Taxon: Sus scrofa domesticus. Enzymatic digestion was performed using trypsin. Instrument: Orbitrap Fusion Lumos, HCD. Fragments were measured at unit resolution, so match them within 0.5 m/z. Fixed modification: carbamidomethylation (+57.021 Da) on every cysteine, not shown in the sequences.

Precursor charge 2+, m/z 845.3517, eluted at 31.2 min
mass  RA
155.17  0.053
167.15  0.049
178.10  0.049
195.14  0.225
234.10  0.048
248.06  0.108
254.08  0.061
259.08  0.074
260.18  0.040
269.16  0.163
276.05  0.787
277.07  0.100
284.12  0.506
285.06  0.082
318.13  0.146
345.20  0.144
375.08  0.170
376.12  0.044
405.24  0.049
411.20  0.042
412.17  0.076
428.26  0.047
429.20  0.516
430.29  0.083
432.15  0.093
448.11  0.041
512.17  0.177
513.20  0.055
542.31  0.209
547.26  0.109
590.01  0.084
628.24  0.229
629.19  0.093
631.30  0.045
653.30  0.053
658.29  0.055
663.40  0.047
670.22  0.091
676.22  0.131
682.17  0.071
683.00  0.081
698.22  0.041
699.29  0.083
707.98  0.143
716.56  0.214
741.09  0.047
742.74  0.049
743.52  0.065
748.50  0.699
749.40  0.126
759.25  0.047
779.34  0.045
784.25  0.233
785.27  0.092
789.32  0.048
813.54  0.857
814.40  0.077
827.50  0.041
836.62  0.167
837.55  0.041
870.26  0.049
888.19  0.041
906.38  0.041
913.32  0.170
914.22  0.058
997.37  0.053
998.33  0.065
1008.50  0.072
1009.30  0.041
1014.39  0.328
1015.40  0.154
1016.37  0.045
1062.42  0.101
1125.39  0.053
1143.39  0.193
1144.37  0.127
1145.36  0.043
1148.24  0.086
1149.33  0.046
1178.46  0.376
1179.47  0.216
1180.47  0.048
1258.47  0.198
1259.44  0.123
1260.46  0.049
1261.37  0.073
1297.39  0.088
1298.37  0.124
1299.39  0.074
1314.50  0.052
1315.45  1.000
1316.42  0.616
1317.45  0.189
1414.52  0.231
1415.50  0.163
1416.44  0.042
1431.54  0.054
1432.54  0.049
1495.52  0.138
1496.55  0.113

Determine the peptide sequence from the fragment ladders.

From precursor m/z 845.3517 and charge 2+, the neutral mass comes to 1688.689 Da.

The y ladder begins at 19.018 (water plus a proton) and is read from the C-terminus:
y? 155.17: +136.15 = a gap of unknown composition
y? 269.16: +113.99 = N
y? 429.20: +160.04 = C(+57.02)
y? 542.31: +113.11 = L/I
y? 670.22: +127.91 = K/Q
y? 784.25: +114.03 = N
y? 913.32: +129.07 = E
y? 1014.39: +101.07 = T
y? 1143.39: +129.00 = E
y? 1258.47: +115.08 = D
y? 1315.45: +56.98 = G
y? 1414.52: +99.07 = V
Spacing between the final y ion and MH+: 275.18 = a gap that could be C(+57.02) + D, or F + K/Q, or K/Q + M(+15.99)

b series (read from the N-terminus; start 1.007, a proton):
b2 276.05: +275.04 = a gap that could be C(+57.02) + D, or F + K/Q, or K/Q + M(+15.99)
b3 375.08: +99.03 = V
b4 432.15: +57.07 = G
b5 547.26: +115.11 = D
b6 676.22: +128.96 = E
b8 906.38: +230.16 = a gap that could be D + D, or E + T, or M + V
b10 1148.24: +241.86 = a gap that could be E + L/I, or K/Q + N
b11 1261.37: +113.13 = L/I
The whole peptide (MH+ - H2O) lies 410.32 above the last b ion, matching a gap of unknown composition

From these steps alone: <gap 275.04>VGDETEN(K/Q)LCN<gap 136.15>. Each L may be isoleucine.

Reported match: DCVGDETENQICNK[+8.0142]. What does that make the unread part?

The gap of 275.04 is DC[+57.0215], calculated 275.058.
The gap of 136.15 is K[+8.0142], calculated 136.109.
Its calculated mass is 1688.686 Da, and the precursor gives 1688.689.

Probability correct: 0.99
What each peak is: 155.17: y1 +K[+8.0142] | 269.16: y2 +N | 429.20: y3 +C | 542.31: y4 +I | 670.22: y5 +Q | 784.25: y6 +N | 913.32: y7 +E | 1014.39: y8 +T | 1143.39: y9 +E | 1258.47: y10 +D | 1315.45: y11 +G | 1414.52: y12 +V | 707.98: y12++ | 276.05: b2 +DC | 375.08: b3 +V | 432.15: b4 +G | 547.26: b5 +D | 676.22: b6 +E | 906.38: b8 +TE | 1148.24: b10 +NQ | 1261.37: b11 +I | 411.20: y3-H2O | 412.17: y3-NH3 | 653.30: y5-NH3 | 997.37: y8-NH3 | 1125.39: y9-H2O | 1297.39: y11-H2O | 1298.37: y11-NH3 | 759.25: b7-H2O | 888.19: b8-H2O | 248.06: a2 | 376.12: b3 iso1 | 430.29: y3 iso1 | 785.27: y6 iso1 | 914.22: y7 iso1 | 1015.40: y8 iso1 | 1144.37: y9 iso1 | 1149.33: b10 iso1 | 1259.44: y10 iso1 | 1299.39: y11-NH3 iso1 | 1316.42: y11 iso1 | 1415.50: y12 iso1